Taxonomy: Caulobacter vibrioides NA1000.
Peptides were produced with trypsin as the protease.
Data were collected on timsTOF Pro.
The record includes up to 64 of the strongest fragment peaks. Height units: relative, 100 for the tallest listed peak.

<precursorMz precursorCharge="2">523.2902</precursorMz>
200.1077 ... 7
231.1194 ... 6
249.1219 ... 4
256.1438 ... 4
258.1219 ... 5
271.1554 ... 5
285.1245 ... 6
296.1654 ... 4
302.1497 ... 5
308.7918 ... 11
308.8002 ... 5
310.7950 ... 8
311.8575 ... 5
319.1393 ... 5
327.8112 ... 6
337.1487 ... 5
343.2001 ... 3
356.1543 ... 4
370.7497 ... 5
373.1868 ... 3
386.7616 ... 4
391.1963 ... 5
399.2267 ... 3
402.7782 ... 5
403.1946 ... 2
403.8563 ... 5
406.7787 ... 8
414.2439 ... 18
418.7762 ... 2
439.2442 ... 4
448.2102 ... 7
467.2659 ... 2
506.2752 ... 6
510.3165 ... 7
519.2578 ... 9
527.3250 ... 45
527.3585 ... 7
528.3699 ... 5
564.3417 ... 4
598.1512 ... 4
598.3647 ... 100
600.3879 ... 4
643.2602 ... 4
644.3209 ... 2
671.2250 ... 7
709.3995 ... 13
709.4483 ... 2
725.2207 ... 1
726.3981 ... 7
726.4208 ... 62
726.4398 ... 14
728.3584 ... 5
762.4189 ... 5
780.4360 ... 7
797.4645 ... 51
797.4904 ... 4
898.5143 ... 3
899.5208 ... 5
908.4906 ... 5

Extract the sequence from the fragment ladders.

The precursor at m/z 523.2902 with charge 2+ has a neutral mass of 1044.566 Da.

With water plus a proton (19.018) as the starting point, the y ladder from the C-terminus reads:
y ion 414.2439: +395.2261 = a gap that this step does not resolve
y ion 527.3250: +113.0811 = L/I
y ion 598.3647: +71.0397 = A
y ion 726.4208: +128.0561 = Q
y ion 797.4645: +71.0437 = A
y ion 898.5143: +101.0498 = T
Whole peptide (MH+) minus the last y ion: 147.06 = F

b series, N-terminal residue first, counted from a proton (1.007):
b2 249.1219: +248.1146 = a mass that would fit F + T
b4 448.2102: +199.0883 = a mass that would fit A + Q
b5 519.2578: +71.0476 = A

Reading, N- to C-terminus: FTAQAL{395.2261} (unresolved stretches are given as masses). L = Leu or Ile.

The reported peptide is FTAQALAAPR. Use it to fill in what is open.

The gap of 395.2261 is AAPR, calculated 395.228.
Its calculated mass is 1044.572 Da, and the precursor gives 1044.566.

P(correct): 0.99
Peak annotations: 249.1219 b2; 302.1497 b3-H2O; 414.2439 y4; 448.2102 b4; 519.2578 b5; 527.3250 y5; 598.3647 y6; 709.3995 y7-NH3; 726.4208 y7; 780.4360 y8-NH3; 797.4645 y8; 898.5143 y9